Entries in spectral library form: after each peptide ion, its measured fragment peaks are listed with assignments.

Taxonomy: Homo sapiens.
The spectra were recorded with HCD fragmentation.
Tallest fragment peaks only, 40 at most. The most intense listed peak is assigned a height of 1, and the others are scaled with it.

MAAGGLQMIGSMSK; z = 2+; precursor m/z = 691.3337
	101.071; 0.33 = imm(Q)
	104.053; 0.63 = imm(M)
	110.072; 0.51
	120.081; 0.59
	129.102; 0.80 = y1-H2O
	130.069; 0.34
	130.087; 0.19 = y1-NH3
	131.118; 0.51
	136.076; 1.00
	143.118; 0.30 = int. GL-CO
	147.113; 0.38 = y1
	157.133; 0.43
	171.113; 0.31 = int. GL
	175.090; 0.98 = a2
	175.118; 0.52
	186.087; 0.39 = int. AGG
	201.123; 0.21
	203.085; 0.92 = b2
	228.134; 0.50 = int. GGL
	234.146; 0.24 = y2
	235.144; 0.47
	246.127; 0.18 = a3
	263.139; 0.20
	271.177; 0.18
	274.122; 0.82 = b3
	296.106; 0.23
	299.170; 0.25 = int. GLQ
	303.214; 0.21
	313.224; 0.20
	509.238; 0.80 = y5
	581.374; 0.18
	622.323; 0.44 = y6
	673.343; 0.20
	753.361; 0.48 = y7
	864.400; 0.26 = y8-NH3
	881.424; 0.42 = y8
	1035.543; 0.35
	1051.522; 0.20 = y10
	1108.544; 0.40 = y11
	1179.596; 0.33 = y12
Conf.: very high